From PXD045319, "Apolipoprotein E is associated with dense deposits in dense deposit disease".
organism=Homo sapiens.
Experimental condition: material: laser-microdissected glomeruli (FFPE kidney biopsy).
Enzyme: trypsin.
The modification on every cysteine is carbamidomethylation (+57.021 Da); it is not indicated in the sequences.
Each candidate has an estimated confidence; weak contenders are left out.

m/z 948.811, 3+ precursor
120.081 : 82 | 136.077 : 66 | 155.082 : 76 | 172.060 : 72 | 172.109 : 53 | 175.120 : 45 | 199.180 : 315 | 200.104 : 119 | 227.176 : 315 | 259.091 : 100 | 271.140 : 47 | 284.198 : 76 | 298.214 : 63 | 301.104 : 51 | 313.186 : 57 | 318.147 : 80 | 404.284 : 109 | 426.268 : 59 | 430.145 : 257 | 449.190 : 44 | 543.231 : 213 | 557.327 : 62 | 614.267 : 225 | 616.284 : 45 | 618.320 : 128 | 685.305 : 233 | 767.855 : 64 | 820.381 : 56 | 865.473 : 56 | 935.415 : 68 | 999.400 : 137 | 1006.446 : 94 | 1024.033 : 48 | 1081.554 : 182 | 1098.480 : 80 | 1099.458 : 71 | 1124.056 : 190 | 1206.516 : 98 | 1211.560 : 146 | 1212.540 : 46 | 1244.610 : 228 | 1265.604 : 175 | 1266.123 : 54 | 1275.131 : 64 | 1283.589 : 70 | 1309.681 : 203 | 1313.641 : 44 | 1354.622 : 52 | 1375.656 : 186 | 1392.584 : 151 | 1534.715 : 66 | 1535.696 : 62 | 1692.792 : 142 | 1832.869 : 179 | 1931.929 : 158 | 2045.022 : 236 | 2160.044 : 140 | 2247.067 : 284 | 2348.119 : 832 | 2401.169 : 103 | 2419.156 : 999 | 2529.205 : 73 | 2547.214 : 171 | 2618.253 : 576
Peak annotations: 172.109 = internal AQ-CO, 175.120 = y1, 199.180 = a2, 200.104 = internal AQ, 227.176 = b2, 271.140 = internal AQA, 298.214 = b3, 313.186 = internal LAQ, 426.268 = b4, 618.320 = y5, 767.855 = y14 2+, 820.381 = y7, 1006.446 = y9, 1124.056 = y21 2+, 1206.516 = y11, 1265.604 = y24-NH3 2+, 1392.584 = y13, 1534.715 = y14, 1832.869 = y17, 1931.929 = y18, 2045.022 = y19, 2160.044 = y20, 2247.067 = y21, 2348.119 = y22, 2401.169 = y23-H2O, 2419.156 = y23, 2529.205 = y24-H2O, 2547.214 = y24, 2618.253 = y25
Shortlist:
* ILAQATSDLVNAIK(+14.02)ADAEGESDLENSR: 0.90
Modified residues: methylation on K14 | Molecular formula: C118H198N34O47 | Theoretical neutral mass: 2843.4149 Da | Bonds covered: 16 of 26 | Protein's organism: Homo sapiens | Precursor neutral mass: 2843.411 Da | Order taken from the database: N11-I13, A15-D16, A17-E18, G19-E20, S21-D22, L23-S26